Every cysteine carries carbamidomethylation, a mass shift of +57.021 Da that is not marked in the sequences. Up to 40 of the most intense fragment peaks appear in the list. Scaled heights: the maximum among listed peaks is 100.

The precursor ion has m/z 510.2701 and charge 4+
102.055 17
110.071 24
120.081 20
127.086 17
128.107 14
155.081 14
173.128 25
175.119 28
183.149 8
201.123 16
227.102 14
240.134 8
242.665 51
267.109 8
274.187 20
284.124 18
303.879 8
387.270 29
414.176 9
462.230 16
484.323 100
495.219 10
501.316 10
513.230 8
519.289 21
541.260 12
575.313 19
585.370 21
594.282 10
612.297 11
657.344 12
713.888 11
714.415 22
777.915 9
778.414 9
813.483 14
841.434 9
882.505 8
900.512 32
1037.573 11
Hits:
- VTGPEGALFEHSVETPLVR - secure
Theoretical neutral mass: 2037.0531 Da | Mass error: -0.9 ppm | Precursor neutral mass: 2037.051 Da | Order taken from the database: V1-T2, G3-E5, F9-E10
Ions assigned:
102.055 → immonium E
110.071 → immonium H
120.081 → immonium F
127.086 → GP-CO internal
155.081 → GP internal
173.128 → a2
175.119 → y1
201.123 → b2
227.102 → PE internal
240.134 → b3-H2O
242.665 → y4++
267.109 → EH internal
274.187 → y2
284.124 → GPE internal
387.270 → y3
414.176 → FEH internal
484.323 → y4
519.289 → y9++
541.260 → b6
585.370 → y5
594.282 → b7-H2O
612.297 → b7
657.344 → y11++
713.888 → y12++
714.415 → y6
777.915 → y14++
778.414 → y14++ isotope
813.483 → y7
882.505 → y8-H2O
900.512 → y8
1037.573 → y9

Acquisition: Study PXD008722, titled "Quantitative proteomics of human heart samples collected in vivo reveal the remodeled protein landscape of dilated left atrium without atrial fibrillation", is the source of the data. Taxon: Homo sapiens. Sample conditions: material: right atrium biopsy; clinical group: mitral valve regurgitation; fraction: 2. Digestion enzyme: trypsin. Note that the data were acquired on Q Exactive with HCD fragmentation.